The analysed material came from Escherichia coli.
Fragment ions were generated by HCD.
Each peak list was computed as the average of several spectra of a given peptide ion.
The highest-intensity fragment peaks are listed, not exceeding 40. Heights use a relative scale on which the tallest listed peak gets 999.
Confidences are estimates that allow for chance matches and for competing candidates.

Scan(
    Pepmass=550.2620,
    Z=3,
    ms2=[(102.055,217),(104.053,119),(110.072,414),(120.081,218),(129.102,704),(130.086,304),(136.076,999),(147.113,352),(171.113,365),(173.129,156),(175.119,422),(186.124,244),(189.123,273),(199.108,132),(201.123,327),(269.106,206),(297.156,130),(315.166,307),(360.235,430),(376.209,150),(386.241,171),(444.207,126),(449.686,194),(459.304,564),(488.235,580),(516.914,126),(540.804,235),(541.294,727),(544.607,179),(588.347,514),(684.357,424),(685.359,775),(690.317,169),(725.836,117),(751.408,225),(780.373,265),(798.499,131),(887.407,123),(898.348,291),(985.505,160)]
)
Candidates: {"TPAHDFNDYEVGKR": "99%"}
Modified residues: none; Monoisotopic mass: 1647.7641 Da; Share of listed intensity explained: 43%; Source protein: Valine--tRNA ligase (valS, P07118); Residues: 279-292; Order not fixed by the main ion series: T1-P2, H4-D8, G12-K13
Assigned peaks: 102.055 imm(E); 110.072 imm(H); 120.081 imm(F); 136.076 imm(Y); 171.113 a(2); 175.119 y(1); 186.124 internal GK; 199.108 b(2); 360.235 y(3); 376.209 y(6)^2+; 449.686 b(8)^2+; 459.304 y(4); 588.347 y(5); 690.317 y(11)^2+; 725.836 y(12)^2+; 751.408 y(6)